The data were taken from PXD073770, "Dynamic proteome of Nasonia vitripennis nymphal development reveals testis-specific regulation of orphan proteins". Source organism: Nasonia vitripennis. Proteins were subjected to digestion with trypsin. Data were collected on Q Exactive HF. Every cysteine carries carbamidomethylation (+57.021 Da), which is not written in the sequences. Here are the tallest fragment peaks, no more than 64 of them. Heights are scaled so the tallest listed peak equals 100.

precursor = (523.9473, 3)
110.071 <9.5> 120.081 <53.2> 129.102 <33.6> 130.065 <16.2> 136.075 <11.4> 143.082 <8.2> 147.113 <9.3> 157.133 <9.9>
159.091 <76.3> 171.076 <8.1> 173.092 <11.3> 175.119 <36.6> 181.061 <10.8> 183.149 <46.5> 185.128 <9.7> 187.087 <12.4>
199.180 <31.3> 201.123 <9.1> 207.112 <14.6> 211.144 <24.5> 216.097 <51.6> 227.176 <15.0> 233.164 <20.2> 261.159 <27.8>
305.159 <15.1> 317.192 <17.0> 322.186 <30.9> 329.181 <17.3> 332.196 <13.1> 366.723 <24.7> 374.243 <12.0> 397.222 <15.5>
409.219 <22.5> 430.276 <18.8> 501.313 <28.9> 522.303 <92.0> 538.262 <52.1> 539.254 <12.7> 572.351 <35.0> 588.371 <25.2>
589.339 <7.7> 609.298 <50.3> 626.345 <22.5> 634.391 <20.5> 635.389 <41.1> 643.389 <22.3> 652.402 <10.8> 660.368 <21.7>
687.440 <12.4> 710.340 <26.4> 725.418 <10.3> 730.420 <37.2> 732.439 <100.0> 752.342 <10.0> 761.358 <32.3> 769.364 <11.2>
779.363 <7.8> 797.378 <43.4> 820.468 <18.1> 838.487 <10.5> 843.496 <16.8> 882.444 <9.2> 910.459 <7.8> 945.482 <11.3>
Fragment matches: imm F 120.081, y4 538.262, b2 216.097, y5 609.298, y7 797.378, y1 175.119, y2 322.186, y6 710.340, b6 660.368, b3 329.181, y2-17 305.159, int FLA 332.196, int IFL 374.243, y7-18 779.363, y8 910.459, b5 589.339
Candidate: SQIFLALSTASEFR
P(correct): 99%
Modifications: none
Elemental formula: C71H112N18O22
Monoisotopic mass: 1568.8199 Da
Matched intensity: 29%
From protein: Transcriptional activator protein Pur-beta (100117729, A0A7M7H5A8)
Organism: Nasonia vitripennis
Observed mass: 1568.820 Da
Order not shown by the fragments: S1-Q2, F4-L5, S11-E12
Probable co-eluting peptide: QFHGLADIVASAVLK/3 at m/z 523.63, with y1 147.113, y6 588.371, y7 687.440, b7 769.364, b8 882.444